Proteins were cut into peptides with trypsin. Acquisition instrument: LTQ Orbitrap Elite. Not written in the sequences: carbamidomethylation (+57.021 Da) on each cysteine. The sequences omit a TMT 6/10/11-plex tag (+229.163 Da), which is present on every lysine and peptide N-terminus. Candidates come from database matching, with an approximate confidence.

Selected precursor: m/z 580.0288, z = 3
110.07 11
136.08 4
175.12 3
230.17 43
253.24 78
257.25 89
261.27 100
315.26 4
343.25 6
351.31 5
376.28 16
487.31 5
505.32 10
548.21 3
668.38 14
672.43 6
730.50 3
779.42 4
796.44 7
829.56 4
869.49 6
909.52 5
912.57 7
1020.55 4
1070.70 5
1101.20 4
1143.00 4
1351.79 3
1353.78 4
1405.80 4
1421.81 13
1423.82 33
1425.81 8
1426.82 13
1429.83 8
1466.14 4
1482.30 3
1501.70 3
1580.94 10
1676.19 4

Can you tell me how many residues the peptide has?
Peptide length = 8 residues.

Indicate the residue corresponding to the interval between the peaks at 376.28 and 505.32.
Gap: 129.04 | Match: glutamate (E) | Residue mass: 129.04

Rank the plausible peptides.
LKELQYEK
Certainty: 99%

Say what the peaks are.
376.28 y(1)+
505.32 y(2)+
668.38 y(3)+
796.44 y(4)+
909.52 y(5)+
343.25 b(1)+
829.56 b(3)+
1070.70 b(5)+
487.31 y(2)-H2O+
1020.55 y(6)-H2O+
315.26 a(1)+
136.08 immonium Y
230.17 whole tag

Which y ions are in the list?
y1, y2, y3, y4 and y5.

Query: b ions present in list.
b1, b3 and b5.

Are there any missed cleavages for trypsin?
1 in total, after K2.